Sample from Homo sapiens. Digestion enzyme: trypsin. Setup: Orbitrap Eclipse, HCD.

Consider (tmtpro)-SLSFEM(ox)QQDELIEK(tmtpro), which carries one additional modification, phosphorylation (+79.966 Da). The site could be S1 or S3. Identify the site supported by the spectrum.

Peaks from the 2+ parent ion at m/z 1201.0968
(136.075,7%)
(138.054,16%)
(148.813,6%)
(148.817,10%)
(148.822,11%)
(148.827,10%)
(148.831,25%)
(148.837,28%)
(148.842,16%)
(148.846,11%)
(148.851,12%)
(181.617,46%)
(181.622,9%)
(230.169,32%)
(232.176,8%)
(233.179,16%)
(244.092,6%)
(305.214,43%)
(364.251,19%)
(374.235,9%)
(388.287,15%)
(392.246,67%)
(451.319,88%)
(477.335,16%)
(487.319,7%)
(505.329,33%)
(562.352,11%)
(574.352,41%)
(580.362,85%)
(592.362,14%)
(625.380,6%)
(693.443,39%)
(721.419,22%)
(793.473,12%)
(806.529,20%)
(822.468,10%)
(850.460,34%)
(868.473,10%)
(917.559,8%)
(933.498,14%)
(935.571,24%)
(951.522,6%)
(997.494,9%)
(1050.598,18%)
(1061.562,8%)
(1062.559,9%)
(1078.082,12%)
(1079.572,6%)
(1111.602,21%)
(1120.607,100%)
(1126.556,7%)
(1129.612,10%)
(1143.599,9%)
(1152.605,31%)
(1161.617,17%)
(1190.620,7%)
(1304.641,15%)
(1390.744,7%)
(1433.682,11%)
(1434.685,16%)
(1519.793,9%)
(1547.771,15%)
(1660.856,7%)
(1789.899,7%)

S3 accounts for b1 at 392.246 and b2 at 505.329, which S1 cannot do. Modification site S3, peptide (tmtpro)-SLS(ph)FEM(ox)QQDELIEK(tmtpro).

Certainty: 99%
Explained peaks:
y1	451.319
y2	580.362
b1	392.246
intact tag	305.214
b3-H3PO4	574.352
y3	693.443
b5-H3PO4	850.460
b2	505.329
y5	935.571
b4-H3PO4	721.419
y4	806.529
a1	364.251
y6	1050.598
a2	477.335
y2-H2O	562.352
b6-H3PO4	997.494
y5-H2O	917.559
b2-H2O	487.319
internal QD	244.092